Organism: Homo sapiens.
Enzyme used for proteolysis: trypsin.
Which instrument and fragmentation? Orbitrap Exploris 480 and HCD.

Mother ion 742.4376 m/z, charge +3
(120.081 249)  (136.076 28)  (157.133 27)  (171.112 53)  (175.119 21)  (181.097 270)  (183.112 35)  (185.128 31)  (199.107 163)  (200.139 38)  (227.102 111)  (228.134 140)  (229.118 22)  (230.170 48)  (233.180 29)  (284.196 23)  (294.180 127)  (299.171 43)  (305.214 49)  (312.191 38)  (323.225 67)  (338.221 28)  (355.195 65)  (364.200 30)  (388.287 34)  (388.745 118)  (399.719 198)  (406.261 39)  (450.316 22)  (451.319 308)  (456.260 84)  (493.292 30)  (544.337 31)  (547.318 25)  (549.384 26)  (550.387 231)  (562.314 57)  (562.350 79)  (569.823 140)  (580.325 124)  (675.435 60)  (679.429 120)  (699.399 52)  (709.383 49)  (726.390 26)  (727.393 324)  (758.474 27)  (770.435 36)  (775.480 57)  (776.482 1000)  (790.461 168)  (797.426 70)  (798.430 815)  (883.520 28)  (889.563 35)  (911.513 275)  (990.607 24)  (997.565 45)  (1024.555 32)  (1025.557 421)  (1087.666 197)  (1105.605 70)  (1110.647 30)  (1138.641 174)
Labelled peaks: 451.32 y1, 550.39 y2, 679.43 y3, 776.48 y4, 388.75 y4^2, 889.56 y5, 990.61 y6, 1087.67 y7, 544.34 y7^2, 406.26 b1, 493.29 b2, 580.33 b3, 727.39 b4, 798.43 b5, 911.51 b6, 1025.56 b7, 1138.64 b8, 758.47 y4-18, 562.31 b3-18, 709.38 b4-18, 699.40 a4, 770.44 a5, 883.52 a6, 997.57 a7, 1110.65 a8, 157.13 internal AL-28, 171.11 internal PT-28, 181.10 internal PT-18, 185.13 internal AL, 199.11 internal PT, 200.14 internal LN-28, 227.10 internal PE, 228.13 internal LN, 229.12 internal EV, 294.18 internal LPT-18, 299.17 internal ALN, 312.19 internal LPT, 120.08 Imm-F, 305.21 intact tag
Peptide candidates:
1. (tmtpro)-TSSFALNLPTLPEVK(tmtpro)	99%
Modifications: a TMTpro tag on the N-terminus and a TMTpro tag on K15
Molecular formula: C90[13C]14H171N19[15N]4O29
Calculated mass: 2224.2964 Da
Share of listed intensity explained: 80%
Bond coverage: 14 of 14
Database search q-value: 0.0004
Protein: Apolipoprotein B-100 (APOB, P04114)
Organism: Homo sapiens
Measured neutral mass: 2224.291 Da